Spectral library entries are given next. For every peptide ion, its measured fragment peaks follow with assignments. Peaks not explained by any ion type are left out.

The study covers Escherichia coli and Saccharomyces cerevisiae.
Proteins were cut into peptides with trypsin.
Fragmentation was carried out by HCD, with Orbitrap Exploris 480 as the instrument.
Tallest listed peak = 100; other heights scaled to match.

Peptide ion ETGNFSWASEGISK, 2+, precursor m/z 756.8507
120.081  45 immonium F
159.092  27 immonium W
203.103  32 a2
234.146  41 y2
384.151  27 b4-H2O
404.252  24 y4
531.220  27 b5-H2O
620.325  51 y6
691.363  77 y7
877.443  84 y8
964.466  100 y9
Match probability: 99%

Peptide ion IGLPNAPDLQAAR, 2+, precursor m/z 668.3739
171.113  17 b2
175.118  14 y1
283.139  38 internal PNA
518.263  18 y10-NH3²⁺
526.780  48 y10²⁺
558.338  14 y5
673.360  10 y6
770.414  100 y7
841.456  31 y8
955.497  30 y9
1052.553  65 y10
Match probability: 99%